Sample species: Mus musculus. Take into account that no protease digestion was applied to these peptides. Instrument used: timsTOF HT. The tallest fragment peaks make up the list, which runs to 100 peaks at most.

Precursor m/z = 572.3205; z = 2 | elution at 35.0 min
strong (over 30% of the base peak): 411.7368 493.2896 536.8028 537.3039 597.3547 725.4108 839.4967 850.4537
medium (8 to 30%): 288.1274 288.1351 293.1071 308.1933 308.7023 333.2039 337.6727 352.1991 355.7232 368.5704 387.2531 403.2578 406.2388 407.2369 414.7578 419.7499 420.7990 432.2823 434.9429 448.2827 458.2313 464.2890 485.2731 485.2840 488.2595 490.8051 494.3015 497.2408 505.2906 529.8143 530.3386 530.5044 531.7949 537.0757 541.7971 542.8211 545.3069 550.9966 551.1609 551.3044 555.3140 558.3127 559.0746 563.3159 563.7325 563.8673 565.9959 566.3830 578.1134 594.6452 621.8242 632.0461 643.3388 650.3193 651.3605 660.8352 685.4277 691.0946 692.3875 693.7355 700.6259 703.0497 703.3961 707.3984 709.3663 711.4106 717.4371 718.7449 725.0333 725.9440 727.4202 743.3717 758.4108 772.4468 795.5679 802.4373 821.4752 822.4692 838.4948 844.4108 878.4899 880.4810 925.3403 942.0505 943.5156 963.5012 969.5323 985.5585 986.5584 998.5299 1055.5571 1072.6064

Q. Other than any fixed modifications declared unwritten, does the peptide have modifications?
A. No, there is none to report.

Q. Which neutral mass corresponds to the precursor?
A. By the relation M = (m/z − 1.00728) × 2, M is 1142.626 Da.

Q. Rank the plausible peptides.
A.
1. ASFLQRFFK (prob. 0.99)

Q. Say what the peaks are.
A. 288.1351 b3-H2O+ | 352.1991 b6++ | 419.7499 y6++ | 493.2896 y7++ | 536.8028 y8++ | 563.3159 prec-H2O++ | 597.3547 y4+ | 703.3961 b6+ | 725.4108 y5+ | 821.4752 y6-NH3+ | 822.4692 a7+ | 838.4948 y6+ | 850.4537 b7+ | 985.5585 y7+ | 1055.5571 y8-NH3+ | 1072.6064 y8+

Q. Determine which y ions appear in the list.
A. y4, y5, y6, y7 and y8.

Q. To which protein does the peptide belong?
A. Aspartate aminotransferase, mitochondrial (Got2, P05202), residues 142 to 150.

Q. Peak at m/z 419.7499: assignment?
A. The ion y6++ gives the peak at m/z 419.7499; it corresponds to the last 6 residues (LQRFFK), charge 2+.

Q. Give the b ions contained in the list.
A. b6 and b7.